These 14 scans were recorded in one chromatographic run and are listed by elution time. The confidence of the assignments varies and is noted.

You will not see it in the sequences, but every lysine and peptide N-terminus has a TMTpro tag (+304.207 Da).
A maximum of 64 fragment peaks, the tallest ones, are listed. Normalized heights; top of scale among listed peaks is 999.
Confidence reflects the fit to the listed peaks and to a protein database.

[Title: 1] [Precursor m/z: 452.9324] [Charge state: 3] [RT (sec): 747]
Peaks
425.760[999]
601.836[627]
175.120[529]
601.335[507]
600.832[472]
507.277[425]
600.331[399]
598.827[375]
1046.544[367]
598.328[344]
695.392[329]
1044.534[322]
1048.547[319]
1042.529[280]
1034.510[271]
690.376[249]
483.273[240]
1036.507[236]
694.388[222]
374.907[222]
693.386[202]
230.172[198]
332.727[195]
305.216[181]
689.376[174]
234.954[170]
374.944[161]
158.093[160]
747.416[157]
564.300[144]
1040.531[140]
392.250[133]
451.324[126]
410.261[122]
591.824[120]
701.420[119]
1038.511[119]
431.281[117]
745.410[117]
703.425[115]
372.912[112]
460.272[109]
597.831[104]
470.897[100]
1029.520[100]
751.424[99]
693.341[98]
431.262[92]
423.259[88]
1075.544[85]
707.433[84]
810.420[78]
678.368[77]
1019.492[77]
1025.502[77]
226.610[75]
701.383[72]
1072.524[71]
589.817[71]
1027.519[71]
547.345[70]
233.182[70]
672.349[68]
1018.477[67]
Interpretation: SDGEGKR, fairly high, 95%
Annotation:
425.760 y5²⁺
175.120 y1
507.277 b2
483.273 y6²⁺
332.727 y3²⁺
305.216 cleaved tag
158.093 y1-NH3
564.300 b3
392.250 b1
693.341 b4

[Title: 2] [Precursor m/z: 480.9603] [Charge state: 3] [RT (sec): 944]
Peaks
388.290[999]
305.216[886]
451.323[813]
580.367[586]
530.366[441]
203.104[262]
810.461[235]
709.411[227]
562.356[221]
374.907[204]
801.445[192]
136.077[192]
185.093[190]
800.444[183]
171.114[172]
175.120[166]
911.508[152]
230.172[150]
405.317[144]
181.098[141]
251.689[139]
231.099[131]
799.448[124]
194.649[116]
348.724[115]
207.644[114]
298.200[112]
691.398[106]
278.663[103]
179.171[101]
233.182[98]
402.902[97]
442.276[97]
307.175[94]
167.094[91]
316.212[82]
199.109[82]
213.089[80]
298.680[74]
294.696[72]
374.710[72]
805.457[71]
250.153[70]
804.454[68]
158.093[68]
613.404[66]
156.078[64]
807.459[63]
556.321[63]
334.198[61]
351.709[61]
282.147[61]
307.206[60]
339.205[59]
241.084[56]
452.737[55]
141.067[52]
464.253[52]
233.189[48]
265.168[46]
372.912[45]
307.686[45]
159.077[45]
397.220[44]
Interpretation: GSLEGELK, very low, 35%
Annotation:
305.216 cleaved tag
451.323 y1
562.356 b3
691.398 b4

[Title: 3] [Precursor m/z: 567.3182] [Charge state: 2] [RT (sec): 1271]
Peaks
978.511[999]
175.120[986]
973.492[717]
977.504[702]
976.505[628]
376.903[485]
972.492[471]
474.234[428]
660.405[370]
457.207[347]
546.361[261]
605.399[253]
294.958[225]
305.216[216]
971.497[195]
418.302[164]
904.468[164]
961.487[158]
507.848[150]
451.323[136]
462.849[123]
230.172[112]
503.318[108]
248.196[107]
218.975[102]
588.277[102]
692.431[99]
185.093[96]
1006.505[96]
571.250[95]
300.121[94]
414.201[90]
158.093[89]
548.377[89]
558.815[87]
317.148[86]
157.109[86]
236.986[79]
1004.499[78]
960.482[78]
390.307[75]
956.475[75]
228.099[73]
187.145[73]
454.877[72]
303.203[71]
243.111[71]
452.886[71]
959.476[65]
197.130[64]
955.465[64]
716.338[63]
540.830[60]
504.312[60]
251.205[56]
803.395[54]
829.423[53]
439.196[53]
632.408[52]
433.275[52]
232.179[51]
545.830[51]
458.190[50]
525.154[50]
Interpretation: LQNPSDR, low, 60%
Annotation:
175.120 y1
474.234 y4
660.405 b3
457.207 y4-NH3
546.361 b2
305.216 cleaved tag
418.302 b1
588.277 y5
571.250 y5-NH3
300.121 internal PSD
158.093 y1-NH3
157.109 y1-H2O
390.307 a1
716.338 y6
632.408 a3

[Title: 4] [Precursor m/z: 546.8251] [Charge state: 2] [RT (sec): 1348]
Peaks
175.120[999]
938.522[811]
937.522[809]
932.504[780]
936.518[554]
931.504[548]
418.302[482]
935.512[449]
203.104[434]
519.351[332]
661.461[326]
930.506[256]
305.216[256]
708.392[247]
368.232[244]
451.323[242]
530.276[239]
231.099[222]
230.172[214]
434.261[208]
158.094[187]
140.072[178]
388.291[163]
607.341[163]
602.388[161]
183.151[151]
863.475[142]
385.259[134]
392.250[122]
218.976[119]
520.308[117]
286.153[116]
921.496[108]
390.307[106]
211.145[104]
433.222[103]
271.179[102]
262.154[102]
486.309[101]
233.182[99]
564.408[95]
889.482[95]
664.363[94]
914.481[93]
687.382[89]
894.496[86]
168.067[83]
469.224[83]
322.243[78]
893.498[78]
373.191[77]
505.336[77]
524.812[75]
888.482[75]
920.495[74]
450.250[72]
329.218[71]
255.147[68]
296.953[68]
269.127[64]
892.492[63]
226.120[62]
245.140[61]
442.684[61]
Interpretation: TNSTPLR, medium, 65%
Annotation:
175.120 y1
305.216 cleaved tag
708.392 b4
368.232 y3-NH3
158.094 y1-NH3
607.341 b3
385.259 y3
520.308 b2
271.179 y2-NH3
486.309 y4
687.382 y6

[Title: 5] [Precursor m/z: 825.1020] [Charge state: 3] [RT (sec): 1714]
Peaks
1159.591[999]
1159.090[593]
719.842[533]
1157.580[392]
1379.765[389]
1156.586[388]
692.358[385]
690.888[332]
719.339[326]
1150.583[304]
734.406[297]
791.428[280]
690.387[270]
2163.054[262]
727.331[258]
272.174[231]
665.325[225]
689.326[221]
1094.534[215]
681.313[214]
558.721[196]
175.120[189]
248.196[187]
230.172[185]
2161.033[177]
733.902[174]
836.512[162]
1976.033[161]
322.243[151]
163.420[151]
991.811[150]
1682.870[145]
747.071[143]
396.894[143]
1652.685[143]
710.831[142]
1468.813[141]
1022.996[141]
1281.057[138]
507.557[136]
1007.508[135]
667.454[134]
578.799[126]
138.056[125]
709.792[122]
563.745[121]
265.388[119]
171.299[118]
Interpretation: SNGEVSESPGAGKGTSGSTR, fairly high, 90%
Annotation:
1379.765 y12
692.358 b4
690.888 y12²⁺ iso1
734.406 y13²⁺ iso1
791.428 b5
690.387 y12²⁺
665.325 y7
1094.534 b8
175.120 y1
733.902 y13²⁺
1682.870 y15
1007.508 b7

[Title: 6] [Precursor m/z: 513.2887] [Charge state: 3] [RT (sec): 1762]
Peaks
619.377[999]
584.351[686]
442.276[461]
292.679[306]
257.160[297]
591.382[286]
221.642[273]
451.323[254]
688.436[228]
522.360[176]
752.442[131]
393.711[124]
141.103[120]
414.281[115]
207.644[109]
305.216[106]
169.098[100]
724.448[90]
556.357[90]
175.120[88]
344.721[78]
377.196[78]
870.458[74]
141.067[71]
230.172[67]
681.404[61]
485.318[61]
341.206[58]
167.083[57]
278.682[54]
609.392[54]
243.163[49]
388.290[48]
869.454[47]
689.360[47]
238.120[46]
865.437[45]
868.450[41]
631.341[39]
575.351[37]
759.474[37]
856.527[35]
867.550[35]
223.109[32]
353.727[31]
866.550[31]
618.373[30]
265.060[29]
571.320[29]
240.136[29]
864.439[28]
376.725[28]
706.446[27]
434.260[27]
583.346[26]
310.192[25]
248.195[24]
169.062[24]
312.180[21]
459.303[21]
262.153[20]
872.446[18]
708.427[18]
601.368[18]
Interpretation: no reliable match

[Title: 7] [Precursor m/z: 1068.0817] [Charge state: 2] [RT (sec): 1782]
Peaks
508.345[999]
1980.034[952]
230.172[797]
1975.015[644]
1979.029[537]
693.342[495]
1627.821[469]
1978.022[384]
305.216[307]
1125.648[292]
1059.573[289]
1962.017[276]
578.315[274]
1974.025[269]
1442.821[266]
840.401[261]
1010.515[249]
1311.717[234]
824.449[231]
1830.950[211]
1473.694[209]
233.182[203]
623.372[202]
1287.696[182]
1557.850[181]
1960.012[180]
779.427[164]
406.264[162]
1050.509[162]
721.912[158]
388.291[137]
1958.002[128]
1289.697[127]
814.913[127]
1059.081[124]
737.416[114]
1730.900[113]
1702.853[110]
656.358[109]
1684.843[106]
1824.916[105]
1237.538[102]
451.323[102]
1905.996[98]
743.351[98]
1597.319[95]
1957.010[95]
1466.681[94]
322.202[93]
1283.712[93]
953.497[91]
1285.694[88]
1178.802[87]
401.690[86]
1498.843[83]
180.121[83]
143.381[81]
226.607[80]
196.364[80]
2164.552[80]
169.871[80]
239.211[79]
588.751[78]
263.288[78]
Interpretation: TGDDKGESNDGK, high, 99%
Annotation:
508.345 y2
693.342 b4
1627.821 b10
305.216 cleaved tag
1125.648 b5
1059.573 precursor-NH3²⁺
578.315 b3
1442.821 y8
1010.515 y7
1311.717 b7
824.449 y5
623.372 y3
1557.850 y9
779.427 y9²⁺
406.264 b1
721.912 y8²⁺
1059.081 precursor-H2O²⁺
737.416 y4
656.358 b7²⁺
1684.843 b11
451.323 y1
1283.712 a7
953.497 y6

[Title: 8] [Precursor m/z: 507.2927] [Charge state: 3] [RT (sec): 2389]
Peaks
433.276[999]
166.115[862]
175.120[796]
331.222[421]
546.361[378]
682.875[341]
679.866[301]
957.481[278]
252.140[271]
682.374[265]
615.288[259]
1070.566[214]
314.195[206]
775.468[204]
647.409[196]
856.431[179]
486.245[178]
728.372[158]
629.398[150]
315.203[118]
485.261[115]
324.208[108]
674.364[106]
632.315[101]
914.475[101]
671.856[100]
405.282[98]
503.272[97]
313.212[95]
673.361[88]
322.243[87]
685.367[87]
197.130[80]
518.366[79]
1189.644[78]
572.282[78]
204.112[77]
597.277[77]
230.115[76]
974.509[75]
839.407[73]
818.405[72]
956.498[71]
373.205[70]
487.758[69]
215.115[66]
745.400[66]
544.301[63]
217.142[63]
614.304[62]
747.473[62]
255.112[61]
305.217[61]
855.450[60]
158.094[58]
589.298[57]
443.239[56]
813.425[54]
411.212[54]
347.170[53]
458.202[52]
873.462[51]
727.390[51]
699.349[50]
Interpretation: QITQLEGDRR, high, 99%
Annotation:
433.276 b1
166.115 y2²⁺
175.120 y1
331.222 y2
546.361 b2
957.481 y8-NH3
252.140 y4²⁺
615.288 y5-NH3
1070.566 y9-NH3
314.195 y2-NH3
775.468 b4
647.409 b3
856.431 y7-NH3
486.245 y4-NH3
728.372 y6-NH3
629.398 b3-H2O
485.261 y4-H2O
632.315 y5
405.282 a1
503.272 y4
313.212 y2-H2O
518.366 a2
1189.644 b8
230.115 internal TQ
974.509 y8
956.498 y8-H2O
373.205 y6²⁺
487.758 y8²⁺
215.115 y3-NH3²⁺
745.400 y6
544.301 y9²⁺
614.304 y5-H2O
747.473 a4
305.217 cleaved tag
855.450 y7-H2O
158.094 y1-NH3
458.202 internal EGDR
873.462 y7
727.390 y6-H2O

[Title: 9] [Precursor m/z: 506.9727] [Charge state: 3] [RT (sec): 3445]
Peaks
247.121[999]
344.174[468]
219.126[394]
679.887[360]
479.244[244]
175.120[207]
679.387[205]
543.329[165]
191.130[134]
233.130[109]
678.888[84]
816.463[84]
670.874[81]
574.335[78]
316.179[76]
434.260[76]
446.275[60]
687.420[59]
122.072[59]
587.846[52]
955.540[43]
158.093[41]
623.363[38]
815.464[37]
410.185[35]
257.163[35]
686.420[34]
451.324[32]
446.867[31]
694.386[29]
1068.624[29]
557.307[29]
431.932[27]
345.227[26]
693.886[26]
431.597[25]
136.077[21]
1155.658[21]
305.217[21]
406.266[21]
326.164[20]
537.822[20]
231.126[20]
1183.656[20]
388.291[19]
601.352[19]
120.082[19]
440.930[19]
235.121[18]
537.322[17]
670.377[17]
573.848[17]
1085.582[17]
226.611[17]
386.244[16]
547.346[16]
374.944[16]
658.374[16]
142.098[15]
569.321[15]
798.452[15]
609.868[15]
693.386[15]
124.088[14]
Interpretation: ELERLTGQLR, fairly high, 85%
Annotation:
175.120 y1
543.329 y9²⁺
574.335 y5
434.260 b1
687.420 y6
955.540 y8-NH3
158.093 y1-NH3
815.464 b4-NH3
1068.624 y9-NH3
557.307 y5-NH3
305.217 cleaved tag
406.266 a1
547.346 b2
658.374 b3-H2O

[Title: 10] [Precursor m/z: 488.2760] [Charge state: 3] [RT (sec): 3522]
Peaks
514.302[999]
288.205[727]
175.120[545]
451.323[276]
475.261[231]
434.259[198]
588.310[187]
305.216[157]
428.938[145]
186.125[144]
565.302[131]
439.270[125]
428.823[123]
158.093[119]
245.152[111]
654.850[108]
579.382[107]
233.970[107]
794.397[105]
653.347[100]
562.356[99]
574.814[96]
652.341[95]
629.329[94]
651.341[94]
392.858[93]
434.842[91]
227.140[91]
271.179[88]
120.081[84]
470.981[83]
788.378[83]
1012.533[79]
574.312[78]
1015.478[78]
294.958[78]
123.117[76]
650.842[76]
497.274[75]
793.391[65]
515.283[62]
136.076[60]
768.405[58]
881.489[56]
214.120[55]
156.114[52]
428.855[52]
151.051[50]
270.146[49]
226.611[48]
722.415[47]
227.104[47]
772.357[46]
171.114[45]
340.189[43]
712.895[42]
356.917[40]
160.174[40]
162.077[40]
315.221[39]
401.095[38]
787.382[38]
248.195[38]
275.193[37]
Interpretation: EMLRDPELR, fairly high, 90%
Annotation:
514.302 y4
288.205 y2
175.120 y1
475.261 b5²⁺
434.259 b1
588.310 b7²⁺
305.216 cleaved tag
565.302 b2
158.093 y1-NH3
629.329 y5
271.179 y2-NH3
1012.533 y8-NH3
497.274 y4-NH3
515.283 y8²⁺
768.405 y6-NH3
881.489 y7-NH3
227.104 internal PE
340.189 internal PEL

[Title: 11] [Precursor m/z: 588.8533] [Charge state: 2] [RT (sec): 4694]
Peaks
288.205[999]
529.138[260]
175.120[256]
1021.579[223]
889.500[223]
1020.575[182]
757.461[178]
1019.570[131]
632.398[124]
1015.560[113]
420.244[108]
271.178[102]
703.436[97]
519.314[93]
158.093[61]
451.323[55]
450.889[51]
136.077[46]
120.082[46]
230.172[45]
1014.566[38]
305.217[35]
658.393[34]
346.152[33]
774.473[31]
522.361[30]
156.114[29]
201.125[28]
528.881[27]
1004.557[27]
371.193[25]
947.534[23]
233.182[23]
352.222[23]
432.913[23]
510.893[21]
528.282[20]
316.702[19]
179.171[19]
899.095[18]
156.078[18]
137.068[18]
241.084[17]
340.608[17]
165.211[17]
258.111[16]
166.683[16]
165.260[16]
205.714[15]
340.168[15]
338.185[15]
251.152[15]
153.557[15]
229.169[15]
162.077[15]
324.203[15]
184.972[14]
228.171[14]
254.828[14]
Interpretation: DVLAADLR, fairly high, 90%
Annotation:
288.205 y2
175.120 y1
889.500 b6
757.461 y7
632.398 b3
420.244 b1
271.178 y2-NH3
703.436 b4
519.314 b2
158.093 y1-NH3
305.217 cleaved tag
658.393 y6
774.473 b5
371.193 internal LAAD
528.282 y5-NH3
258.111 internal AAD

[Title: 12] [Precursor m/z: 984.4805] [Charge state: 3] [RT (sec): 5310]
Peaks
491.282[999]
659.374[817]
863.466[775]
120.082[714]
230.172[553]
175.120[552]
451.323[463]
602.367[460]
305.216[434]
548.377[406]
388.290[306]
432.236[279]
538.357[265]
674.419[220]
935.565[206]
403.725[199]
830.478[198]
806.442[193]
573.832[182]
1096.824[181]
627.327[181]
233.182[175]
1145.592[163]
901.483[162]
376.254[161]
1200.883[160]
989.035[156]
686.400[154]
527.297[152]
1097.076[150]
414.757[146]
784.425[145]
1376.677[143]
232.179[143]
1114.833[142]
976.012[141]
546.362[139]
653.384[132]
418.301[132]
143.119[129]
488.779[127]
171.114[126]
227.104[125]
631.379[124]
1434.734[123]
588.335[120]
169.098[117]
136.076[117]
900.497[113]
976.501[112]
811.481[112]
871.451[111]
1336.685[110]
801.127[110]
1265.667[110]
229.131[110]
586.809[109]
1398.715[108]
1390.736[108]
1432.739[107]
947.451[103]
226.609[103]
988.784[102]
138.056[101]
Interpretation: LQQHQNMSASM(ox)TEAEDLDGGSLLR, low, 55%; LQQHQNM(ox)SASMTEAEDLDGGSLLR, very low, 30%
The site of the modification is ambiguous.
Annotation, taking the likeliest candidate:
175.120 y1
602.367 y6
305.216 cleaved tag
674.419 b3
830.478 y8
627.327 b8-H2O²⁺
1145.592 y11
527.297 b6²⁺
546.362 b2
418.301 b1
811.481 b4

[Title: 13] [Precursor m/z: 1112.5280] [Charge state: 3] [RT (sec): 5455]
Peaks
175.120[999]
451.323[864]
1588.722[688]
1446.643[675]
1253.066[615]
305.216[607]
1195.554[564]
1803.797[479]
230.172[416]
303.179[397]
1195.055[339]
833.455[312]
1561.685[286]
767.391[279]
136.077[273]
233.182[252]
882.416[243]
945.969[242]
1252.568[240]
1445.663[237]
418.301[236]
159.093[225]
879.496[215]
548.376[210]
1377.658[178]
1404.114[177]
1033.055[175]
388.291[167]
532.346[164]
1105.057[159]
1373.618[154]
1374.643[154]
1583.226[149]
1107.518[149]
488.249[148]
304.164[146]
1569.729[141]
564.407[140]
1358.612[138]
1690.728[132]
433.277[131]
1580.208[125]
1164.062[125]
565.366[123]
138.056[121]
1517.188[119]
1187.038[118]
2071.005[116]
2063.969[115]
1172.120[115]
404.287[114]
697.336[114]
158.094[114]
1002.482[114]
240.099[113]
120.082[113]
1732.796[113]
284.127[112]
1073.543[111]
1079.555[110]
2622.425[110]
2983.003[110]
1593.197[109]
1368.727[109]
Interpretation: LNWDDRTVNDLEDSYGQQWTYEQR, fairly high, 90%
Annotation:
175.120 y1
305.216 cleaved tag
1195.554 y9
303.179 y2
833.455 b4
767.391 b10²⁺
136.077 immonium Y
882.416 y6
945.969 b13²⁺
1445.663 y11
418.301 b1
159.093 immonium W
532.346 b2
1358.612 y10
158.094 y1-NH3

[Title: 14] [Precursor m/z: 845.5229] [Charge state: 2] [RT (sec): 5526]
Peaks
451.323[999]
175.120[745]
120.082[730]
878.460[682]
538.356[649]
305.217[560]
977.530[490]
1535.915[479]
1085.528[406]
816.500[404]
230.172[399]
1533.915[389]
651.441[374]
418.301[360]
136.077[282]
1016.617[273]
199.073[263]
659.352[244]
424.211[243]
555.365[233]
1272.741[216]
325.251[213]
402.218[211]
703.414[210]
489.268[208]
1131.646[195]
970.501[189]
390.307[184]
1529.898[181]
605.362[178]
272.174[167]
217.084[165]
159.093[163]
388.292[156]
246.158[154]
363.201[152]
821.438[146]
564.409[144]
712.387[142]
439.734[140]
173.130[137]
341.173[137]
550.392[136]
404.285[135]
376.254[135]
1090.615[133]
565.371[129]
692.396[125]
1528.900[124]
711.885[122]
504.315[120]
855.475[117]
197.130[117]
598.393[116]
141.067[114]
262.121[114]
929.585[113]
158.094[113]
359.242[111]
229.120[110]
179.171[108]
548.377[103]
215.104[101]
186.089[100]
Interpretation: LFIQSLEGLLPR, low, 60%
Annotation:
175.120 y1
120.082 immonium F
305.217 cleaved tag
418.301 b1
555.365 y5
1272.741 y11
390.307 a1
272.174 y2
565.371 b2
158.094 y1-NH3

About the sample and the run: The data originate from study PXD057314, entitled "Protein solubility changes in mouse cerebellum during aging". Sample origin: Mus musculus. The sample: run type: fraction series; material: cerebellum; fraction: 54. Digest: trypsin. Spectra were recorded on Orbitrap Exploris 480 using HCD fragmentation.